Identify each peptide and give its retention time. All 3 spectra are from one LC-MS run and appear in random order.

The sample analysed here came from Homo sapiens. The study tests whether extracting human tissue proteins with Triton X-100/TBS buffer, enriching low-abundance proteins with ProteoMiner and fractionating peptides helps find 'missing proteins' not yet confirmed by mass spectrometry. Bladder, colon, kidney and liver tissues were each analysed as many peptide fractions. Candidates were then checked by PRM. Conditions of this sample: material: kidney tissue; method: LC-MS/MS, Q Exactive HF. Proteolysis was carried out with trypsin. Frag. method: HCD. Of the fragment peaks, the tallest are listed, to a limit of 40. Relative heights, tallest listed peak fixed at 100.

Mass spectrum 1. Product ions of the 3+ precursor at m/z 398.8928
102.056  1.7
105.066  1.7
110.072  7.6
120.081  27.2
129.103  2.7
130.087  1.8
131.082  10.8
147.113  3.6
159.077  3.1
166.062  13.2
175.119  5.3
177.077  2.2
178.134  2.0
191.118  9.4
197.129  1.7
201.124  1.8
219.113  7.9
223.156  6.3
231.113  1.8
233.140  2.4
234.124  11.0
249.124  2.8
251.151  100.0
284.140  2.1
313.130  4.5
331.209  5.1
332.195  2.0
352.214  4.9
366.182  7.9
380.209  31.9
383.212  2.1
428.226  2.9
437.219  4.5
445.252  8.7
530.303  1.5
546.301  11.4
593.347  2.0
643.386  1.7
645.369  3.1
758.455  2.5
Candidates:
1) AFFALVTNGVR | 0.99
Labelled peaks: imm(F) 120.081, y1 175.119, a2 191.118, b2 219.113, y3 331.209, FAL internal 332.195, b3 366.182, y4-NH3 428.226, b4 437.219, y4 445.252, y5 546.301, y6 645.369, y7 758.455
Retention time: 74.2 min

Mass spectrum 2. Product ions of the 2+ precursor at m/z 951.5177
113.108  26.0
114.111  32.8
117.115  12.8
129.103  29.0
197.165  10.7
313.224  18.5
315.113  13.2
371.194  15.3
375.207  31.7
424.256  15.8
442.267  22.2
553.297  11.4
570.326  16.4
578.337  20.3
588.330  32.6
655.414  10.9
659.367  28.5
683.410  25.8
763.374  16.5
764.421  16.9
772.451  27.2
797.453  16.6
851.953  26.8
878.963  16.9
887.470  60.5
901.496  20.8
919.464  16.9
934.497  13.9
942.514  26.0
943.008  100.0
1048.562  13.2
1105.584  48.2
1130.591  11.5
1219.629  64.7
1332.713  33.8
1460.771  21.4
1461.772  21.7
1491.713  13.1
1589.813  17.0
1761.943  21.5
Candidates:
1) KALEQLNGFELAGRPMK | 0.99
Labelled peaks: y1-H2O 129.103, b3 313.224, LEQ internal 371.194, y3 375.207, b4-H2O 424.256, b4 442.267, y10 2+ 553.297, b5 570.326, y5 588.330, a6 655.414, y6 659.367, b6 683.410, b14 2+ 764.421, y7 772.451, b7 797.453, y15 2+ 851.953, y16-NH3 2+ 878.963, y16 2+ 887.470, y8 901.496, precursor-H2O 2+ 942.514, precursor-NH3 2+ 943.008, y9 1048.562, y10 1105.584, b10 1130.591, y11 1219.629, y12 1332.713, y13 1460.771, y13 iso1 1461.772, y14 1589.813
Retention time: 49.5 min

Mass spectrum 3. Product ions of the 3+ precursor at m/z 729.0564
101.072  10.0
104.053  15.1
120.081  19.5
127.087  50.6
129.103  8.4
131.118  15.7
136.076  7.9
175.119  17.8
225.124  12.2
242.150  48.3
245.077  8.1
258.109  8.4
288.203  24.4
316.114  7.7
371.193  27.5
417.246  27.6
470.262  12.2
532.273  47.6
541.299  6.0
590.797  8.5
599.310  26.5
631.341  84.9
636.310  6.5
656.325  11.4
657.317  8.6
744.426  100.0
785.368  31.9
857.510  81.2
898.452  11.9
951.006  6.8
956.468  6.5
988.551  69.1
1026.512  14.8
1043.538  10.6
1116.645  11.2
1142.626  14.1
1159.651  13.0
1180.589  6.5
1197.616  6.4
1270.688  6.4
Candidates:
1) IQEVADELQK(carb)MLLVDELR | 0.99
Labelled peaks: imm(Q) 101.072, imm(M) 104.053, y1 175.119, b2-NH3 225.124, b2 242.150, DE internal 245.077, QE internal 258.109, y2 288.203, ADE internal 316.114, b3 371.193, y3 417.246, b4 470.262, y4 532.273, b5 541.299, b10-NH3 2+ 590.797, b10 2+ 599.310, y5 631.341, b6 656.325, y6 744.426, b7 785.368, y7 857.510, b8 898.452, y8 988.551, b9 1026.512, y9-NH3 1142.626, y9 1159.651, b10-NH3 1180.589, b10 1197.616, y10-NH3 1270.688
Retention time: 101.4 min